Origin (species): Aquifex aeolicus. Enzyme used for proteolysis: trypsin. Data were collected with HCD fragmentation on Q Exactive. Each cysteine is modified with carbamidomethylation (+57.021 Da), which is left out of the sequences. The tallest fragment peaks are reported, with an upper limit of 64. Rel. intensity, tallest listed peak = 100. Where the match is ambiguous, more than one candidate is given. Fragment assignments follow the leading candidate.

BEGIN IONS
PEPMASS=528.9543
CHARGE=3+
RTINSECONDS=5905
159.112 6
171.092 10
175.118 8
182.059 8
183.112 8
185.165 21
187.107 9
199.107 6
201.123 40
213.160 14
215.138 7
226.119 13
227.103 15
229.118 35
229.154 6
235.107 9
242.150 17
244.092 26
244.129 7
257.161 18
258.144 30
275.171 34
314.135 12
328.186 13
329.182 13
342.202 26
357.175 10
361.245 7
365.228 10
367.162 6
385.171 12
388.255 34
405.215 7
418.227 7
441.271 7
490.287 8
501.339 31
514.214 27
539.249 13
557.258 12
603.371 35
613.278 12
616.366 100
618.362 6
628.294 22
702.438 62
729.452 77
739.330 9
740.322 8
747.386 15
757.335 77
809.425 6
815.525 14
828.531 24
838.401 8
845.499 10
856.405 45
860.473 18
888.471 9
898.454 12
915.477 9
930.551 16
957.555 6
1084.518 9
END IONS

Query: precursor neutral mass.
1583.841 Da, calculated as (m/z − 1.00728) × 3.

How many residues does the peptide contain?
14 residues in total.

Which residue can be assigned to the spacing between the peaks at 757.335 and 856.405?
The gap equals 99.070 and corresponds to valine (V), which has a residue mass of 99.068.

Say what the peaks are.
616.366 y5 | 729.452 y6 | 757.335 b7 | 856.405 b8 | 201.123 internal EV-CO | 229.118 internal EV | 275.171 y2 | 388.255 y3 | 501.339 y4 | 258.144 y2-NH3 | 514.214 internal PESAE | 342.202 internal EVI | 628.294 b6 | 185.165 internal VI-CO | 257.161 y2-H2O | 242.150 internal IQ | 227.103 b2-NH3 | 213.160 internal VI | 226.119 b2-H2O | 328.186 internal VID | 539.249 b5-H2O | 314.135 internal PES | 613.278 internal PESAEV | 385.171 internal PESA | 557.258 b5 | 365.228 y6^2 | 171.092 b3^2 | 739.330 b7-H2O | 1084.518 b10 | 838.401 b8-H2O | 441.271 internal VIDI | 244.129 b2 | 957.555 y8

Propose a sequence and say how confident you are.
  DKPESAEVIDIIQK, probability 0.99
Another precursor seems to contribute: GADIVIETLK (2+, m/z 529.81): 244.092 b3 | 357.175 b4 | 361.245 y3 | 490.287 y4 | 603.371 y5 | 702.438 y6 | 815.525 y7 | 930.551 y8